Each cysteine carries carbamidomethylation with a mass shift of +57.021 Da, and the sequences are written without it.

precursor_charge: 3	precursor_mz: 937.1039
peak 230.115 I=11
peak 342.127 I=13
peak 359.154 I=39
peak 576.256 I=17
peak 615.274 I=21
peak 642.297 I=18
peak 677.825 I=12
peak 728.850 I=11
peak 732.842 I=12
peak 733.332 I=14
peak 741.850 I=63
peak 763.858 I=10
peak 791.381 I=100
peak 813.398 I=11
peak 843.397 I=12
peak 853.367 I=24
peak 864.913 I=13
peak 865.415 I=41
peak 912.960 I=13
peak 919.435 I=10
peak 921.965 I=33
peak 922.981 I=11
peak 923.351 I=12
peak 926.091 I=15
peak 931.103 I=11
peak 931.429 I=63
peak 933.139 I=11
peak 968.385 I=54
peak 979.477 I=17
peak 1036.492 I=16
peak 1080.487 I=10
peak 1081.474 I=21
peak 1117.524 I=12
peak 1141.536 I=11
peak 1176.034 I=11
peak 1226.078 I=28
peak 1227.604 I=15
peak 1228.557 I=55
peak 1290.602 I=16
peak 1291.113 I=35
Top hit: TQEPTQQHFSVAQVFLN(deam)NYDAENK (confidence 90%)
Calculated mass: 2808.2991 Da
Mass error: -3.3 ppm
Matched intensity: 73%
Bond coverage: 11 of 23
Source protein: Myeloblastin (PRTN3, P24158)
Protein's organism: Homo sapiens
Ion assignments: 576.26 y5; 853.37 y7; 968.39 y8; 1081.47 y9; 1228.56 y10; 763.86 y13++; 813.40 y14++; 1226.08 y21++; 1290.60 y22++; 230.12 b2; 359.15 b3; 642.30 b11++; 677.83 b12++; 741.85 b13++; 791.38 b14++; 864.91 b15++; 1117.52 b19++; 342.13 b3-NH3; 1080.49 b9-NH3; 732.84 b13-H2O++; 733.33 b13-NH3++; 912.96 b16-NH3++; 931.10 parent-H2O+++; 931.43 parent-NH3+++; 1291.11 y22++ M+1

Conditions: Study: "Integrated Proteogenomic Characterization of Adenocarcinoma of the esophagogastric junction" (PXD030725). The sample is from Homo sapiens. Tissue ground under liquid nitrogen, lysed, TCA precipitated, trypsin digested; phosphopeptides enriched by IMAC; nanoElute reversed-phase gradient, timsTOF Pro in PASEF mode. Sample conditions: material: esophagogastric junction tissue. Proteins were cut into peptides with trypsin.